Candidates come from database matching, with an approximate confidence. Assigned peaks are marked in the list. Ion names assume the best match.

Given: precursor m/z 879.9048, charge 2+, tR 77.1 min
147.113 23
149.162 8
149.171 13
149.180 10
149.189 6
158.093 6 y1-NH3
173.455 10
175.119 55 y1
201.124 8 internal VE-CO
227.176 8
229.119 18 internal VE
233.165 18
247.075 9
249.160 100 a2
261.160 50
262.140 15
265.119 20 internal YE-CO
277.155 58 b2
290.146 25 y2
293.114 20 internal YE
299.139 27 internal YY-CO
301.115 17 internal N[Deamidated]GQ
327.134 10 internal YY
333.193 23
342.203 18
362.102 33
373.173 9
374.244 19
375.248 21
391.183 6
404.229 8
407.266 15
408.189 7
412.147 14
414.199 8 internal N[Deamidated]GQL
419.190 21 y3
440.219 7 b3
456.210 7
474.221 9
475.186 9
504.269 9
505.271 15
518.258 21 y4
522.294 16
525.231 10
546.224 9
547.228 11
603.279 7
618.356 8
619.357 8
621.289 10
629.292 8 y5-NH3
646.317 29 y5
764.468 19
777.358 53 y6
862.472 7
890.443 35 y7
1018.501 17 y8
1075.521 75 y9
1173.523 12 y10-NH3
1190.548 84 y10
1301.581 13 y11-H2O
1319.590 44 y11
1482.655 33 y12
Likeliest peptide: IYYEN[Deamidated]GQLMQVEDR
P(correct): 99%
PTMs: deamidation on N5; Theoretical neutral mass: 1757.7931 Da; Error: +1.1 ppm; Explained intensity: 62%; Bond coverage: 12 of 13; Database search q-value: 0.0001; Residues whose order the peaks leave open: I1-Y2

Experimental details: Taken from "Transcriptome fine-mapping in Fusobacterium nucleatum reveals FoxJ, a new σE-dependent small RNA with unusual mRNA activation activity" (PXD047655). Organism of origin: Fusobacterium nucleatum subsp. nucleatum ATCC 23726. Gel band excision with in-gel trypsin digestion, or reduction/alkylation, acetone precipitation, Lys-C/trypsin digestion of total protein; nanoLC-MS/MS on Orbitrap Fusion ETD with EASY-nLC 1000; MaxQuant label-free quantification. Enzyme used for proteolysis: trypsin. Fragmentation was carried out by HCD, with Orbitrap Fusion as the instrument.